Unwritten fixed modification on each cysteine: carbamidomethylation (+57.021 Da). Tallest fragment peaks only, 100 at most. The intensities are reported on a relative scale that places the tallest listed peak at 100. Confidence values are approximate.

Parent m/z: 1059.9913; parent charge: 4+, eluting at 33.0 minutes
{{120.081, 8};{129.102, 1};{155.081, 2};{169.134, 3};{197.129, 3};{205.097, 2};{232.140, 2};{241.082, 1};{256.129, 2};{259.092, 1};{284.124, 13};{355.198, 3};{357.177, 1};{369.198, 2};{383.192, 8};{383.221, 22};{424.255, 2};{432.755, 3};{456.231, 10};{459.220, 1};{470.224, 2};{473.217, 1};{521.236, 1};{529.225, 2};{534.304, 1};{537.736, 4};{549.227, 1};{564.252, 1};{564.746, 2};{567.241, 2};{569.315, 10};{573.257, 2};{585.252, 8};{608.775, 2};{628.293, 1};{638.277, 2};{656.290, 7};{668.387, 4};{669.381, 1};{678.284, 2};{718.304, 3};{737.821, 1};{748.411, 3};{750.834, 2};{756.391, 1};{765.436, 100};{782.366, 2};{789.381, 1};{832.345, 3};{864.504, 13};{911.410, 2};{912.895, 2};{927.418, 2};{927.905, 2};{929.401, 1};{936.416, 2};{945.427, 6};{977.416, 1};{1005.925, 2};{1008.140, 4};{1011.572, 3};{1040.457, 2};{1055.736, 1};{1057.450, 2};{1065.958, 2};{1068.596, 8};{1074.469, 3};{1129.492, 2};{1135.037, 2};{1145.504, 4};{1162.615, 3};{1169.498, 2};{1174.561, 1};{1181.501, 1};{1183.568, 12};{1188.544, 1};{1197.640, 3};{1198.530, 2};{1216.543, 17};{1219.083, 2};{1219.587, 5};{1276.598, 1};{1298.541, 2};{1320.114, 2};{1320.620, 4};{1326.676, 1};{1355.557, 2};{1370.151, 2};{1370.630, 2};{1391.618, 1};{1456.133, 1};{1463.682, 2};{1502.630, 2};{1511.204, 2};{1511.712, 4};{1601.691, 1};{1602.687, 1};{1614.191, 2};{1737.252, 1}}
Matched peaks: 232.140 (y2 +GR); 369.198 (y3 +H); 456.231 (y4 +S); 569.315 (y5 +I); 668.387 (y6 +V); 765.436 (y7 +P); 383.221 (y7++); 864.504 (y8 +V); 432.755 (y8++); 1011.572 (y9 +F); 1068.596 (y10 +G); 1197.640 (y11 +E); 1326.676 (y12 +E); 1135.037 (y20++); 1183.568 (y21++ +P); 789.381 (y21+++); 1219.083 (y22++ +A); 1276.598 (y23++ +D); 1320.114 (y24++ +S); 1511.204 (y28++); 718.304 (b7); 832.345 (b8 +N); 945.427 (b9 +I); 473.217 (b9++); 1074.469 (b10 +E); 537.736 (b10++); 1145.504 (b11 +A); 573.257 (b11++); 1216.543 (b12 +A); 608.775 (b12++); 936.416 (b19++); 1391.618 (b27++); 1456.133 (b28++ +E); 748.411 (y7-NH3); 1174.561 (y21-H2O++); 927.418 (b9-H2O); 1057.450 (b10-NH3); 529.225 (b10-NH3++); 564.252 (b11-H2O++); 564.746 (b11-NH3++); 1198.530 (b12-H2O); 927.905 (b19-NH3++); 1188.544 (a12); 1055.736 (prec-NH3++++); 155.081 (internal PG); 169.134 (internal VP-CO); 197.129 (internal VP); 205.097 (internal GF); 241.082 (internal EE-H2O); 259.092 (internal EE); 284.124 (internal PGE); 357.177 (internal ENI); 383.192 (internal PGEV); 424.255 (internal PPTK); 459.220 (internal SNKE); 470.224 (internal PGEVS); 534.304 (internal PVISH); 585.252 (internal PGEVSD); 120.081 (Imm-F); 1219.587 (y22++ 13C); 1320.620 (y24++ 13C); 1511.712 (y28++ 13C)
Best match: GSDSNKENIEAAPGEVSDAPPTKQDDEEEEGFVPVISHGR
Match probability: 0.99
Modifications: none
Elemental formula: C177H274N50O71
Cleavages seen: 23 of 39
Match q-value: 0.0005
Precursor neutral mass: 4235.936 Da
Residues the ladder does not order: G1-E7, P13-V16, P21-E27, G39-R40

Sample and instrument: The enzyme used for digestion was trypsin. The mass spectrometer used for acquisition was Orbitrap Fusion.